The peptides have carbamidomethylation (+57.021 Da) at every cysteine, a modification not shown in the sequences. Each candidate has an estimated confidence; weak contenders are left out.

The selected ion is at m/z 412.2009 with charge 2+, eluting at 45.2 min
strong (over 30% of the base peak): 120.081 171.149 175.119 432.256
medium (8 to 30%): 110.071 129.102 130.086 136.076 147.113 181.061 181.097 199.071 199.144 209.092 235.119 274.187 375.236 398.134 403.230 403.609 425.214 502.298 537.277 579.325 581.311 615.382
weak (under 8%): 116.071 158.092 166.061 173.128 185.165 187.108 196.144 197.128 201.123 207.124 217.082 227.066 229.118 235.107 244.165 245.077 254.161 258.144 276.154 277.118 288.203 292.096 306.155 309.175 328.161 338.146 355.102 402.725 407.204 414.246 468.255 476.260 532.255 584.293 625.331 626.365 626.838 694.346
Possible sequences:
- EDFGSLR, 0.99
Mods: none
Theoretical neutral mass: 822.3872 Da
Error: +0.1 ppm
Explained intensity: 37%
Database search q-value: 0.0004
Labelled peaks:
ion	m/z
imm F	120.081
y4	432.256
y1	175.119
y5	579.325
y3	375.236
b2-H2O	227.066
y1-NH3	158.092
y2	288.203
b2	245.077
y6	694.346
internal-GSL	258.144
a2	217.082
y4-H2O	414.246

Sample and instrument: Sample organism: Bos taurus. Limited proteolysis coupled to mass spectrometry (LiP-MS) was used to map structural changes in the rod cyclic nucleotide-gated channel when it binds calmodulin, directly in native bovine rod outer segment membranes. Membrane suspensions were incubated with increasing amounts of calmodulin (0-3 ug) and briefly digested with proteinase K (LiP), or mock-treated with water as trypsin-only controls, in quadruplicates. Recorded for this sample: material: rod outer segment membranes. Digestion enzyme: trypsin. Acquisition: HCD on Orbitrap Exploris 480.